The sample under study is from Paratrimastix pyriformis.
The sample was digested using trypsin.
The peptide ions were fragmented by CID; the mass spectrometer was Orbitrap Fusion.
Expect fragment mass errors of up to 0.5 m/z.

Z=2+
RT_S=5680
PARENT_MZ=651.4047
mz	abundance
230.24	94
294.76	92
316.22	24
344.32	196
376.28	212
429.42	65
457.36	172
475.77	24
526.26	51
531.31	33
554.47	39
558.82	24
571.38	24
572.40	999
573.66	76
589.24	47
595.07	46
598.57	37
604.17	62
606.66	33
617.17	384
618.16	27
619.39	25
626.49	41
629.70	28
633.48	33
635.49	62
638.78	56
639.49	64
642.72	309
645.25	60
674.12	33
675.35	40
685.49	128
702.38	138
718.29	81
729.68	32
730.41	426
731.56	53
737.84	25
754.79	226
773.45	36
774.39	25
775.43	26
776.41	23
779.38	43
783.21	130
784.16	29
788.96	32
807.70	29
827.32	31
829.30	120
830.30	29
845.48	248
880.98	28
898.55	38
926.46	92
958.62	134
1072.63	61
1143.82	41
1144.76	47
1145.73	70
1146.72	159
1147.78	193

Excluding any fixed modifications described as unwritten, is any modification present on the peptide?
Yes, the peptide is modified: a TMT 6/10/11-plex tag on the N-terminus, carbamidomethylation on C3 and a TMT 6/10/11-plex tag on K7.

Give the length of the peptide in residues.
The peptide is 7 residues long.

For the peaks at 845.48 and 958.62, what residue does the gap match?
Peak-to-peak difference 113.14; matches leucine or isoleucine (L/I), residue mass 113.08.

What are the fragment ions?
[(376.28, "y1"), (572.40, "y3"), (685.49, "y4"), (845.48, "y5"), (958.62, "y6"), (344.32, "b1"), (617.17, "b3"), (730.41, "b4"), (926.46, "b6"), (554.47, "y3-H2O"), (316.22, "a1"), (429.42, "a2"), (589.24, "a3"), (702.38, "a4"), (898.55, "a6"), (457.36, "b2 or y2-H2O"), (642.72, "p-H2O 2+"), (618.16, "b3 M+1"), (731.56, "b4 M+1")]

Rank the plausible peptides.
[TMT6plex]-NLC[Carbamidomethyl]IPVK[TMT6plex] - 0.99

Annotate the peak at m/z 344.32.
The m/z 344.32 peak is b1, meaning the first residue (N), charge 1+.